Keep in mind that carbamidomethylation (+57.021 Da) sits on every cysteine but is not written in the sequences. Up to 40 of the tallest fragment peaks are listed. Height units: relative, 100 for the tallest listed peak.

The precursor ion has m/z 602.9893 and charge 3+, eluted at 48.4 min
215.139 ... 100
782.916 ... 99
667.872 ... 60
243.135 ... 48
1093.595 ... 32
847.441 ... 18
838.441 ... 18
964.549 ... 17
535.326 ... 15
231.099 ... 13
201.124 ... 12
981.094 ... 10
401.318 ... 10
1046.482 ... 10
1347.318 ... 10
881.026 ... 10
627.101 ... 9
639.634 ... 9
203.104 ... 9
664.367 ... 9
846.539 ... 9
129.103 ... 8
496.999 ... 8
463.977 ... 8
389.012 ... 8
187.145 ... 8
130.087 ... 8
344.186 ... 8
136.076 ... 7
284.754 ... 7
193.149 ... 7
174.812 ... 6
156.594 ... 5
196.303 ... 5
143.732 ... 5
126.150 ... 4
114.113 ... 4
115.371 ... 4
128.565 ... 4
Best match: LETELQEATKEFQIK
Match confidence: confident
Alternatives: none found
Formula: C80H131N19O28; Monoisotopic mass: 1805.9411 Da; Bonds covered: 8 of 14; From protein: N-myc-interactor (NMI, Q13287); Residues the ladder does not order: L5-Q6, A8-K10, F12-K15
Assigned peaks: y1-18 (129.103), y1-17 (130.087), int. ET-28 (203.104), a2 (215.139), int. ET (231.099), b2 (243.135), b3 (344.186), y4 (535.326), y5 (664.367), y11^2 (667.872), y13^2 (782.916), y14-18^2 (838.441), y14^2 (847.441), y8 (964.549), y9 (1093.595)

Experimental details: The sample originates from Homo sapiens. The peptides result from digestion with trypsin. Precursor fragmentation: HCD.